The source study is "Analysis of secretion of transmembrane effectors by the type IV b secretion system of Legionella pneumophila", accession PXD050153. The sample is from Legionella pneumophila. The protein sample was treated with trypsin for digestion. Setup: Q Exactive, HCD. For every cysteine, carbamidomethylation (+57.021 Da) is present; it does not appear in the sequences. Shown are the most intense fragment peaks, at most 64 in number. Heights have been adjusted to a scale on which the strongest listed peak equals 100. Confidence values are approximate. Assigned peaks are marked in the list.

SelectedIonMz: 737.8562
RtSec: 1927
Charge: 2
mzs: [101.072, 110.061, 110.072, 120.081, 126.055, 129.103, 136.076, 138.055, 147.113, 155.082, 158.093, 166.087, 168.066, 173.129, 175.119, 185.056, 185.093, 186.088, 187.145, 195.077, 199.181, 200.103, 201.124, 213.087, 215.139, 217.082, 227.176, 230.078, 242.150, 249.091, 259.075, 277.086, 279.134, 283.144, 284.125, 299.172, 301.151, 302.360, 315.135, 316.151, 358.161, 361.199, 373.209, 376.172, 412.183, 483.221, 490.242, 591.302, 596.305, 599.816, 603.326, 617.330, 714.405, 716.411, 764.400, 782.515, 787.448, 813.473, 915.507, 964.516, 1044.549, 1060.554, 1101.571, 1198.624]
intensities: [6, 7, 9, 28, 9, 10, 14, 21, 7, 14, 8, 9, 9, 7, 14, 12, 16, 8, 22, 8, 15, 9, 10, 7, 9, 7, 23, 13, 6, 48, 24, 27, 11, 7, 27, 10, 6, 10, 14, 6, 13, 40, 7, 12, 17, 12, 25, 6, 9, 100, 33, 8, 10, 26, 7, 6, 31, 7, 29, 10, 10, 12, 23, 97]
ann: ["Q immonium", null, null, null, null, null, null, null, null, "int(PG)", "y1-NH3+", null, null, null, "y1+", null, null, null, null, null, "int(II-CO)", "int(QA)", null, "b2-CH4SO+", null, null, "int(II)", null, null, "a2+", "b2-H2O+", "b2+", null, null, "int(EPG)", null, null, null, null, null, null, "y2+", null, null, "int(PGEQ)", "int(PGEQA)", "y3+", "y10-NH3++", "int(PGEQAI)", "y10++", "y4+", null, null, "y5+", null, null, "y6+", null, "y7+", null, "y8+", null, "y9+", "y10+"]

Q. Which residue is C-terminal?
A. It is arginine (R).

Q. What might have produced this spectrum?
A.
1. M(ox)EPGEQAIIEWR (prob. 99%)

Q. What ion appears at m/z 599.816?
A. m/z: 599.816 | Ion: y10++ | Description: the last 10 residues (PGEQAIIEWR), charge 2+